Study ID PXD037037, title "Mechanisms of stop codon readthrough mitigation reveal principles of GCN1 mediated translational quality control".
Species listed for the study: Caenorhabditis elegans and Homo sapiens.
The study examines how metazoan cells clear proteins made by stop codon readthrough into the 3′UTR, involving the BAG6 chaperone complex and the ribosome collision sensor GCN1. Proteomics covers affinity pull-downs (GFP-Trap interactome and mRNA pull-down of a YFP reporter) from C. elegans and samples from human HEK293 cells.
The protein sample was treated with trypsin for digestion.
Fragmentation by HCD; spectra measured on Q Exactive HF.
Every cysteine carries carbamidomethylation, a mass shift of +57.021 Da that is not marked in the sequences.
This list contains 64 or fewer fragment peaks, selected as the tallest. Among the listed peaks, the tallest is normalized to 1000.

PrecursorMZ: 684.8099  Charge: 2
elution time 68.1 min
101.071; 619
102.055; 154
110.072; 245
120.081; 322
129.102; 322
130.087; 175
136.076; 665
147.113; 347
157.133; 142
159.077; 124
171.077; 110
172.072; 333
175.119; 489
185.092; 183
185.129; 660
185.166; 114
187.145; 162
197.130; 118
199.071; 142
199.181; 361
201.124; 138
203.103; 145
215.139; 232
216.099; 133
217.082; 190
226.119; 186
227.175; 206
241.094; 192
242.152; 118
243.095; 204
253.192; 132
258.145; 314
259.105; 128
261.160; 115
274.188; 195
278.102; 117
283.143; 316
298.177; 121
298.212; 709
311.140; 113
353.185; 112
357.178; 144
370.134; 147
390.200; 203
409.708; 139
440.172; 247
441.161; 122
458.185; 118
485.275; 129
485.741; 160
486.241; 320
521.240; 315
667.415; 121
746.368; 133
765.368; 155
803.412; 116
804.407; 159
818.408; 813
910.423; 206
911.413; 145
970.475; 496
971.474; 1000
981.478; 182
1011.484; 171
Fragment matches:
m/z 147.11: y1 +K
m/z 390.20: y3 +NE
m/z 521.24: y4 +M
m/z 818.41: y7 +PSI
m/z 409.71: y7²⁺
m/z 981.48: y8 +Y
m/z 172.07: b2 +GN
m/z 259.11: b3 +S
m/z 129.10: y1-H2O
m/z 130.09: y1-NH3
m/z 258.15: y2-H2O
m/z 241.09: b3-H2O
m/z 370.13: b4-H2O
m/z 298.18: int PSI
m/z 102.06: Imm-E
m/z 136.08: Imm-Y
Peptide matches:
- GNSEYPSIMNEK (99%)
Modifications: none; Elemental formula: C57H89N15O22S; Error: +1.8 ppm; Share of listed intensity explained: 29%; Bond coverage: 7 of 11; Protein's organism: Caenorhabditis elegans; Measured neutral mass: 1367.605 Da; Order not shown by the fragments: G1-N2, P6-I8, N10-E11